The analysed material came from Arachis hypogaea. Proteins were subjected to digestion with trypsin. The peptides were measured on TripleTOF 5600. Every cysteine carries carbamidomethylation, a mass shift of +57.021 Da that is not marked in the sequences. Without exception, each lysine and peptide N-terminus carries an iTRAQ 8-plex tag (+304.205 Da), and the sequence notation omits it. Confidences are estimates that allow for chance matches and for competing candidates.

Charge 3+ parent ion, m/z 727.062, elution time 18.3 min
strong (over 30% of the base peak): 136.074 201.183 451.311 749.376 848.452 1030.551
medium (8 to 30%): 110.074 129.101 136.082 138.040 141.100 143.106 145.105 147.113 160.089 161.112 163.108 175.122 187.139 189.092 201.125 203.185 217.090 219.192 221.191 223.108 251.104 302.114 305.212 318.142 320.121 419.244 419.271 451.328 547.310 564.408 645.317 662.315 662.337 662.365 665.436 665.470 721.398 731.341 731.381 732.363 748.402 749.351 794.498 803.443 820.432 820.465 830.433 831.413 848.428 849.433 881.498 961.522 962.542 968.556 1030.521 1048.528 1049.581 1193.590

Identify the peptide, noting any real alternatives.
NQDSVISYSSETLK (very high)

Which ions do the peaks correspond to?
848.452 is b5, 749.376 is b4, 451.311 is y1, 136.074 is immonium Y, 1030.551 is b7-H2O, 662.337 is b3, 305.212 is whole tag, 794.498 is y4, 564.408 is y2, 961.522 is b6, 831.413 is b5-NH3, 721.398 is precursor-NH3+++, 547.310 is b2, 968.556 is y6, 830.433 is b5-H2O, 1193.590 is b8-H2O, 645.317 is b3-NH3

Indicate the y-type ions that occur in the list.
y1, y2, y4 and y6.

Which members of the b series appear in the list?
b2, b3, b4, b5 and b6.

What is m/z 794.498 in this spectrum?
Assignment for m/z 794.498: y4, i.e. the last 4 residues (ETLK), charge 1+.